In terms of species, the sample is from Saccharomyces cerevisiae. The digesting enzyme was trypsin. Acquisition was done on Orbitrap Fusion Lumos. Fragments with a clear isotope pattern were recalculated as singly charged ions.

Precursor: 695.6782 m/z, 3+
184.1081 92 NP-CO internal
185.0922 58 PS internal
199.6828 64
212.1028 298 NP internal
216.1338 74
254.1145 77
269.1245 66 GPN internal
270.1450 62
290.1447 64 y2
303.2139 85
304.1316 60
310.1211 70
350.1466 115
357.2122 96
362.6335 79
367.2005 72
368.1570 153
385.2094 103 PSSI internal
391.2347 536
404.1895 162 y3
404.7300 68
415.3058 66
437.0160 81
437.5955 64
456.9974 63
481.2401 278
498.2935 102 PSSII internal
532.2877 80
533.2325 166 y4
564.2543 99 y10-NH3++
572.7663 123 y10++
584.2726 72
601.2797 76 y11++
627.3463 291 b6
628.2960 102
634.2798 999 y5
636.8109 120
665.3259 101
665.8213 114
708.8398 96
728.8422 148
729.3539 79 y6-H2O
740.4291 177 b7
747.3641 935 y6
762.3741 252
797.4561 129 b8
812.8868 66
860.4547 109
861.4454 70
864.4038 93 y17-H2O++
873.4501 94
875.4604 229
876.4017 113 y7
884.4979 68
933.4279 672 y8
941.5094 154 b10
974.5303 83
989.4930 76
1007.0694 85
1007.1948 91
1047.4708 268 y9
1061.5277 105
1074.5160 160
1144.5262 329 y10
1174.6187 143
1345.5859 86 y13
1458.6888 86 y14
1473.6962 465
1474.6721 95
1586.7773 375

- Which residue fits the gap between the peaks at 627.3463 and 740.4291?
  It works out to 113.0828, which fits leucine or isoleucine (L/I) (residue mass 113.0841).

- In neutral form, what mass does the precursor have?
  2084.013 Da = 3 × (m/z − 1.00728).

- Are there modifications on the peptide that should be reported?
  No, none.

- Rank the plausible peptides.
  KNPSSIIGSGPNGEITENDR
Probability: 0.99

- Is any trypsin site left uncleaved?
  No cut occurred after K1, so the count is 1.

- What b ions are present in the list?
  b6, b7, b8 and b10.

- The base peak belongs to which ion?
  At m/z 634.2798 the ion is y5, which denotes the last 5 residues (TENDR), charge 1+.

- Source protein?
  Actin cytoskeleton-regulatory complex protein PAN1 (PAN1, P32521), residues 854 to 873.